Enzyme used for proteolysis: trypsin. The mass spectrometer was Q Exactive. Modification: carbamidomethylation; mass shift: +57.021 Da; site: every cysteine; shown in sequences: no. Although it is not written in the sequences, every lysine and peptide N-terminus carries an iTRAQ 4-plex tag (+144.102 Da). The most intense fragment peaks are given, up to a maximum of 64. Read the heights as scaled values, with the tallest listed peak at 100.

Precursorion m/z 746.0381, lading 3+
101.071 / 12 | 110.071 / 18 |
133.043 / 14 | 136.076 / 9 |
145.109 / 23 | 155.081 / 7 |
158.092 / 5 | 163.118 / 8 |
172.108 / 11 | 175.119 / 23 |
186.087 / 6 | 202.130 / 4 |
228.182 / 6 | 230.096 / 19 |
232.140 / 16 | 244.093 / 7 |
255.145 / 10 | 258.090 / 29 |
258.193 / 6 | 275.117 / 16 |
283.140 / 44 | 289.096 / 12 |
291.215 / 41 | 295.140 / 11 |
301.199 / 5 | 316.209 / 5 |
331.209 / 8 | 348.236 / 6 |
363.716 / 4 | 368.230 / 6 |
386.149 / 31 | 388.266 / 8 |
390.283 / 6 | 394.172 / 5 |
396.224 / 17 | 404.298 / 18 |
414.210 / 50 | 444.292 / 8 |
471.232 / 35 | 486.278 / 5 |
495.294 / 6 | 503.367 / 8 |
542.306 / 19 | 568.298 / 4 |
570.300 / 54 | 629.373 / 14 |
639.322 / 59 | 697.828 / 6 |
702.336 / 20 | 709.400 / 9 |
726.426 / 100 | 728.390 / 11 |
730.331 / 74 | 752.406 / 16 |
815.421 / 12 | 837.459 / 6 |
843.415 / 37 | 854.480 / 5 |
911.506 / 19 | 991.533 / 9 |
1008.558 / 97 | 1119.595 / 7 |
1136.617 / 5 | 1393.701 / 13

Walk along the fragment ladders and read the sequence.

From precursor m/z 746.0381 and charge 3+, the neutral mass comes to 2235.092 Da.

Reading the y ions from the C-terminus, with water plus a proton (19.018) as the start:
y1 175.119: +156.101 = R
y2 232.140: +57.021 = G
y3 331.209: +99.069 = V
y4 444.292: +113.083 = L/I
y6 629.373: +185.081 = tentatively A + N, or G + Q, order unknown
y7 726.426: +97.053 = P
y8 854.480: +128.054 = Q
y9 911.506: +57.026 = G
y10 1008.558: +97.052 = P
y11 1136.617: +128.059 = Q
y13 1393.701: +257.084 = tentatively C(+57.02) + P, or E + Q, order unknown
Delta mass, final y ion to intact peptide (MH+): 842.40 = an unread stretch

b series from the N-terminal end, starting value H+ (1.007):
b1 202.130: +201.123 = G with the terminal +144.10
b3 414.210: +212.080 = tentatively D + P, order unknown
b4 471.232: +57.022 = G
b5 570.300: +99.068 = V
b6 730.331: +160.031 = C(+57.02)
b7 843.415: +113.084 = L/I

So far the sequence reads G{212.080}GVCL{257.084}QPGQP{185.081}LVGR, with masses in place of the unread parts. Mass does not tell L from I, so L stands for either.

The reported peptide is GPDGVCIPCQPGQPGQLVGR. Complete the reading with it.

PD accounts for the 212.080 gap (calc. 212.080).
PC[+57.0215] accounts for the 257.084 gap (calc. 257.083).
GQ accounts for the 185.081 gap (calc. 185.080).
The whole peptide comes to 2235.101 Da, against 2235.092 measured.

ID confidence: almost certain, 99%
Marked peaks: 175.119 y1+, 232.140 y2+, 331.209 y3+, 444.292 y4+, 629.373 y6+, 726.426 y7+, 363.716 y7++, 854.480 y8+, 911.506 y9+, 1008.558 y10+, 1136.617 y11+, 1393.701 y13+, 202.130 b1+, 414.210 b3+, 471.232 b4+, 570.300 b5+, 730.331 b6+, 843.415 b7+, 158.092 y1-NH3+, 709.400 y7-NH3+, 837.459 y8-NH3+, 991.533 y10-NH3+, 1119.595 y11-NH3+, 542.306 a5+, 702.336 a6+, 815.421 a7+, 155.081 internal-PG, 186.087 internal-GQ, 230.096 internal-PC-CO, 258.090 internal-PC, 283.140 internal-QPG, 289.096 internal-CQ, 386.149 internal-PCQ, 396.224 internal-PGQL, 495.294 internal-PGQLV, 101.071 imm. Q, 133.043 imm. C(cam), 145.109 whole tag